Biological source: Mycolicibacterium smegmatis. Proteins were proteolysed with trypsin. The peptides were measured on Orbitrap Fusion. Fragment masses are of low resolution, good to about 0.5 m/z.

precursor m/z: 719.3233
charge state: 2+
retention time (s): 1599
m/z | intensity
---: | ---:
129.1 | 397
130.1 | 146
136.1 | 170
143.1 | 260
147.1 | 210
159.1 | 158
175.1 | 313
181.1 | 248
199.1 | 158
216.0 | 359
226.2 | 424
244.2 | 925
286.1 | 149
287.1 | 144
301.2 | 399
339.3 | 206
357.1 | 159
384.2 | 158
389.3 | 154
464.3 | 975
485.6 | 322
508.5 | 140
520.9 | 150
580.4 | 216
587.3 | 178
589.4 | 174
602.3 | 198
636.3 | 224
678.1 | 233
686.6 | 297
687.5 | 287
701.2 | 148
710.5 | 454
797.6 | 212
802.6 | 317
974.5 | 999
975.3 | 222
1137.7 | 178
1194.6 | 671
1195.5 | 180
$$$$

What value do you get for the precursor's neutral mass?
1436.632 Da, the result of (m/z minus 1.00728) times 2.

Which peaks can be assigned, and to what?
147.1  y1
244.2  y2
301.2  y3
464.3  y4
636.3  y6
216.0  b2
802.6  b6
974.5  b8
1137.7  b9
1194.6  b10
129.1  y1-18
226.2  y2-18
199.1  b2-17
384.2  b3-18
710.5  p-18^2
136.1  imm(Y)
159.1  imm(W)
975.3  b8 13C
1195.5  b10 13C

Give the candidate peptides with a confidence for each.
SQWREDGDYGPK
Chance of being right: 0.99
Alternative assignments: none in contention

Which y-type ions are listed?
y1, y2, y3, y4 and y6.